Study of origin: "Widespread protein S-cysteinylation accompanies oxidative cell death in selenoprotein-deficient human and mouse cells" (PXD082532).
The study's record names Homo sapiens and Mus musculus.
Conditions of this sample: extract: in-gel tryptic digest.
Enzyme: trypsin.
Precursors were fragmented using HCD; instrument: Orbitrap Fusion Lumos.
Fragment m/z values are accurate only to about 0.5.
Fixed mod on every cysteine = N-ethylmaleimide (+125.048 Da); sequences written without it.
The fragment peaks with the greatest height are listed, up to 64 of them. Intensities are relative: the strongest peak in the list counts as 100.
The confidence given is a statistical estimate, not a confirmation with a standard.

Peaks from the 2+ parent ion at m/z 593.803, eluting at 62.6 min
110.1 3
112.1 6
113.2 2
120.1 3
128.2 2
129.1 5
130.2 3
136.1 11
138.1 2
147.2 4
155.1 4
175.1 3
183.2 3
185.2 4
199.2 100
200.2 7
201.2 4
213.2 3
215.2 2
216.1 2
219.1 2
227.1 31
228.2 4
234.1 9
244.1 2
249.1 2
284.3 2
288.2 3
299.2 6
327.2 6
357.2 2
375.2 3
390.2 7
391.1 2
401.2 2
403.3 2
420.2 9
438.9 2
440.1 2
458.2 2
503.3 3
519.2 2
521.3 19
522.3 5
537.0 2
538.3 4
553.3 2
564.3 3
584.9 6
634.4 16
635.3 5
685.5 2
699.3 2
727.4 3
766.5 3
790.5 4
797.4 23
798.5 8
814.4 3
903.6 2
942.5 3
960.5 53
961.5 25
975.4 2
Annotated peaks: y1-H2O (129.1), Imm-Y (136.1), y1 (147.2), a2 (199.2), y2-H2O (216.1), b2 (227.1), y2 (234.1), b3 (390.2), b3 M+1 (391.1), y4-NH3 (403.3), y4 (420.2), y5-H2O (503.3), y5 (521.3), y5 M+1 (522.3), b4 (553.3), y6 (634.4), y6 M+1 (635.3), y7 (797.4), y7 M+1 (798.5), y8-H2O (942.5), y8 (960.5), y8 M+1 (961.5)
Putative peptide: [+26.0157]-SIYYITGESK
ID confidence: likely
Observed mass: 1185.591 Da